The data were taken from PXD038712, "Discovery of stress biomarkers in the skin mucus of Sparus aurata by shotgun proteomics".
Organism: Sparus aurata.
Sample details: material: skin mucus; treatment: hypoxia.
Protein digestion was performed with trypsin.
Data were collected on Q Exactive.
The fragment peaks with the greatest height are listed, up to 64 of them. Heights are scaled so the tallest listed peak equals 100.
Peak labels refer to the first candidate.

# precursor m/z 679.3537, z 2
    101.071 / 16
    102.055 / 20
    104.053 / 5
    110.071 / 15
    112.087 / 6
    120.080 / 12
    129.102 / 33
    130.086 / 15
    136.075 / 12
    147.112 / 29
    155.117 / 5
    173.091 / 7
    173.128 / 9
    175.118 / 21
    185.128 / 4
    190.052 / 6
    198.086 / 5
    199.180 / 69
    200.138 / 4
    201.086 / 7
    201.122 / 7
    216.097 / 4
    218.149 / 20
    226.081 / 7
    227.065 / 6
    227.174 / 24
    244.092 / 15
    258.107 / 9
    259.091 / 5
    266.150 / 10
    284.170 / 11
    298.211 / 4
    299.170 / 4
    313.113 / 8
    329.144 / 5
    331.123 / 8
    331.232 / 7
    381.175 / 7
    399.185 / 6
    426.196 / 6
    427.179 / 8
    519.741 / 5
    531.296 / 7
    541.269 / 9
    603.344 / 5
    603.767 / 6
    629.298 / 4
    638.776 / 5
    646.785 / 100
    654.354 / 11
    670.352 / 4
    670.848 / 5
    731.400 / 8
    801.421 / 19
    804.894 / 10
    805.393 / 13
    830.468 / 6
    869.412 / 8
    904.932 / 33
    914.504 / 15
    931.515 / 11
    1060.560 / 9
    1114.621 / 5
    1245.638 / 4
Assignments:
- 101.071: a1+
- 102.055: immonium E
- 110.071: immonium H
- 120.080: immonium F
- 129.102: y1-H2O+
- 130.086: y1-NH3+
- 147.112: y1+
- 216.097: a2+
- 226.081: b2-H2O+
- 227.065: b2-NH3+
- 244.092: b2+
- 284.170: y2+
- 313.113: b3-H2O+
- 331.123: b3+
- 426.196: b4-H2O+
- 427.179: b4-NH3+
- 541.269: y4+
- 654.354: y5+
- 670.352: precursor-H2O++
- 670.848: precursor-NH3++
- 801.421: y6+
- 914.504: y7+
- 1114.621: y9+
Ranking:
* QDSILFIEQHK - probable, 90%
Modifications: none
Theoretical neutral mass: 1356.7038 Da
Precursor error: -8.0 ppm
Share of listed intensity explained: 36%
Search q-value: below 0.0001
Protein: Thyroid hormone receptor interactor 10 (TRIP10, A0A671U1B1)
Species: Sparus aurata
Observed mass: 1356.693 Da
Order not shown by the fragments: Q1-D2, E8-Q9